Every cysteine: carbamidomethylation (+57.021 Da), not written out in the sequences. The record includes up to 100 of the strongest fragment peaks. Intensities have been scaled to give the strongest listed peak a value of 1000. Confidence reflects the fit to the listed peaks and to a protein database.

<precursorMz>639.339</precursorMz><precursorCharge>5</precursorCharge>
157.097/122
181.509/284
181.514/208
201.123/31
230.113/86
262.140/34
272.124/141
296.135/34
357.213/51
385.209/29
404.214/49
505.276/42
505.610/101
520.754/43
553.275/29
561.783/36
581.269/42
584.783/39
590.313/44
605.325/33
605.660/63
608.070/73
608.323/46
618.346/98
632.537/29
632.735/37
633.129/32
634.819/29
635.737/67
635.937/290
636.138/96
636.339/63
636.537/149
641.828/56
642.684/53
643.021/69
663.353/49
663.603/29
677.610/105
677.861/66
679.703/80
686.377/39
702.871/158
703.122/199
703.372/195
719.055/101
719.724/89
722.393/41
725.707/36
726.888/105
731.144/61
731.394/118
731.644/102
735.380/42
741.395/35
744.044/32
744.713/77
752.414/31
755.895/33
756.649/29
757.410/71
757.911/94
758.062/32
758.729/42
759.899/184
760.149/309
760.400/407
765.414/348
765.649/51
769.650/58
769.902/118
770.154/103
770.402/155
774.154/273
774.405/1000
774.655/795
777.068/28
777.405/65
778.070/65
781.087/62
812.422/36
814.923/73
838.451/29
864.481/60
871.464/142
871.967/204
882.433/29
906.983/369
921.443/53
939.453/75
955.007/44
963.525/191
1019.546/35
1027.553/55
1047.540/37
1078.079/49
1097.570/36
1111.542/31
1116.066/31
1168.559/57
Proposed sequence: VGDLTGHTASVTQIALDERLNHVFTLAADK
Probability: 99%
Modifications: none; Calculated monoisotopic mass: 3191.6575 Da; Intensity explained: 43%; Backbone bonds with an ion: 18 of 29; Measured neutral mass: 3191.659 Da
Marked peaks:
157.097: b2+
262.140: y2+
272.124: b3+
296.135: internal TGH
357.213: a4+
385.209: b4+
404.214: y4+
505.276: y13+++
618.346: y6+
635.737: parent-H2O^5
635.937: parent-NH3^5
636.138: parent-NH3^5 iso1
636.339: parent-NH3^5 iso2
636.537: parent-NH3^5 iso3
642.684: y17+++
643.021: y17+++ iso1
719.055: y19+++
757.410: y13++
757.911: y13++ iso1
765.414: y7+
774.405: b16-NH3++
777.068: b22+++
777.405: b22+++ iso1
781.087: y21+++
814.923: y14++
838.451: y23+++
864.481: y8+
871.464: y15++
871.967: y15++ iso1
906.983: y16++
921.443: b10-H2O+
939.453: b10+
955.007: y17-NH3++
963.525: y17++
1027.553: y18++
1078.079: y19++
1097.570: y10-H2O+

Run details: Sampled organism(s): Chlamydomonas reinhardtii. The sample: strain: CC-4422 (dhc1b-3, mt+); genotype: dhc1b-3 temperature-sensitive dynein-2 heavy chain mutant; material: cilia; treatment: 34 °C for 10 hours, in situ DSSO cross-linking; medium: Tris-acetate-phosphate (TAP); extract: DSSO cross-linked peptides, size exclusion chromatography fraction; fraction: SEC A4. Enzymatic digestion was performed using trypsin. Instrument of acquisition: Orbitrap Eclipse.